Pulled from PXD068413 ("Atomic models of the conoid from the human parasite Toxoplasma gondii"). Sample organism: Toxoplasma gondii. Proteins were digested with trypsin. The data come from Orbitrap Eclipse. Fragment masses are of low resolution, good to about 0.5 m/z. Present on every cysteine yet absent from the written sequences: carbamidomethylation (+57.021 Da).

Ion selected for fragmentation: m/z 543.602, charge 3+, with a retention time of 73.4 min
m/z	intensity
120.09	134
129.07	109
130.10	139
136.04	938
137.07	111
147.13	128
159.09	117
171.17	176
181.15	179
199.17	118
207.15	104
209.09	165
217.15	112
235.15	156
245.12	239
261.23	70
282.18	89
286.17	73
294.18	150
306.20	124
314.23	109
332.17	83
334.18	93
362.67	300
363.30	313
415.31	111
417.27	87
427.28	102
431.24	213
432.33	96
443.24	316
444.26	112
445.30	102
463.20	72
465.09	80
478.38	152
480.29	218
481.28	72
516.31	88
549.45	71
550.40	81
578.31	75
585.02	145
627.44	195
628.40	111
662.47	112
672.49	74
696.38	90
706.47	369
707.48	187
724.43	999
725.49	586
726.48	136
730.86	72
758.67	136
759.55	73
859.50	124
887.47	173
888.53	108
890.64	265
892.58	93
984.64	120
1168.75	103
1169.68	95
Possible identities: {"EPPHPPSYPFWFK": "99%"}
Mods: none
Elemental formula: C83H105N17O18
Monoisotopic mass: 1627.7823 Da
Share of listed intensity explained: 56%
Protein match: Cytochrome c1, heme protein (TGME49_246540, A0A125YTU2)
Species: Toxoplasma gondii
Residues whose order the peaks leave open: E1-H4, P5-S7
Assignments: Imm-F (120.09); y1-NH3 (130.10); Imm-Y (136.04); y1 (147.13); Imm-W (159.09); a2 (199.17); b2-H2O (209.09); y2 (294.18); b3-H2O (306.20); y4²⁺ (314.23); y5²⁺ or b7-H2O²⁺ (362.67); b4-H2O (443.24); y3-NH3 (463.20); y3 (480.29); y3 M+1 (481.28); y9²⁺ (585.02); y4 (627.44); y5-H2O (706.47); y5-H2O M+1 (707.48); y5 (724.43); y5 M+1 (725.49); y6 (887.47); y6 M+1 (888.53); y9 (1168.75); y9 M+1 (1169.68)